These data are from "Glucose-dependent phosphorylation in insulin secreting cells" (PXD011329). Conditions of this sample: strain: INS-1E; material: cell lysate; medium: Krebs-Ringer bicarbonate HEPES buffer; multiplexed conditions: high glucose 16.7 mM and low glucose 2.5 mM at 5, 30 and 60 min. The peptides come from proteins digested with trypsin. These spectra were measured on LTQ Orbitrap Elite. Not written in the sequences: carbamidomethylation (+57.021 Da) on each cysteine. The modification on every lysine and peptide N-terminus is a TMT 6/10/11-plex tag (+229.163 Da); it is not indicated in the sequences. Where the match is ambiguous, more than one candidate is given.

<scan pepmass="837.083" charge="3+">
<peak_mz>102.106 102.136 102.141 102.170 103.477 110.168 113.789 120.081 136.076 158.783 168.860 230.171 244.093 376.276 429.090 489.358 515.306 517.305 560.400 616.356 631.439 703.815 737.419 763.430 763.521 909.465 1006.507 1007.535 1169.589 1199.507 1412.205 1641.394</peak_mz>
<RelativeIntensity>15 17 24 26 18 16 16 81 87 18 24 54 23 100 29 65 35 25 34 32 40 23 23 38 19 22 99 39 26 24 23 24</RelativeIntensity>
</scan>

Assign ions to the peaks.
m/z 376.28: y1 +K
m/z 489.36: y2 +I
m/z 560.40: y3 +A
m/z 631.44: y4 +A
m/z 1007.54: y7 +CSE
m/z 515.31: b3 +VAD
m/z 616.36: b4 +T
m/z 763.43: b5 +F
m/z 1006.51: b7 +QD
m/z 1169.59: b8 +Y
m/z 244.09: internal QD
m/z 120.08: imm. F
m/z 136.08: imm. Y
m/z 230.17: cleaved tag

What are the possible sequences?
VADTFQDYFGECSEAAIK, 0.99